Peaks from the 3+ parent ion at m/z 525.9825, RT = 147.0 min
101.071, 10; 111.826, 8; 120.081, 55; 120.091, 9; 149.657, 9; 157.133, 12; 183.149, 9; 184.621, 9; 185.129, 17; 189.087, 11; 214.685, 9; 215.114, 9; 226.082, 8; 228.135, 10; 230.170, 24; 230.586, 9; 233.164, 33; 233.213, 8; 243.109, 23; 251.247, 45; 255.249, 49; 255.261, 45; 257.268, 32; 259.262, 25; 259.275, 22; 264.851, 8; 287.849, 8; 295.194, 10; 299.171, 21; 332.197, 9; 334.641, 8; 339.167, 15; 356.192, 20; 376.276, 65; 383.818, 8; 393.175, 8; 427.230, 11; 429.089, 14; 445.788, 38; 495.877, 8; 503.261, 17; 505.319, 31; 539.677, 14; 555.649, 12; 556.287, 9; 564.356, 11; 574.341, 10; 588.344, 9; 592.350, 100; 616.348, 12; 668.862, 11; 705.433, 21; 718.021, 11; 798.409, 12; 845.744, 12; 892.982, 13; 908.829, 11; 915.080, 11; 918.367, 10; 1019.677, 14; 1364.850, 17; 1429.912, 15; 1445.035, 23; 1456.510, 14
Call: FLQNLALALSEK[TMT6plex] (prob. 99%)
PTMs: a TMT 6/10/11-plex tag on K12
Error: +1.4 ppm
Matched intensity: 37%
Backbone bonds with an ion: 6 of 11
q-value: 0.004
Source protein: Hemoglobin subunit alpha-A (A0A3Q2D3G2)
Position in protein: 130-141
Residues whose order the peaks leave open: F1-N4, A6-A8
Identified fragments: 592.35: y3, 376.28: y1, 120.08: Imm-F, 233.16: a2, 505.32: y2, 230.17: cleaved tag, 705.43: y4, 299.17: internal NLA, 356.19: internal LQN, 503.26: b4, 616.35: b5, 427.23: internal QNLA, 101.07: Imm-Q, 574.34: y3-H2O

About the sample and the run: Taxon: Cyprinodon variegatus. Experimental condition: run type: fraction series; material: liver; sex: male; TMT mix: 5 ethinyl estradiol 100 ng/L pools and 5 solvent control (DMSO) pools; time: 7 days exposure. The enzyme used for digestion was trypsin. The data come from LTQ Orbitrap Elite.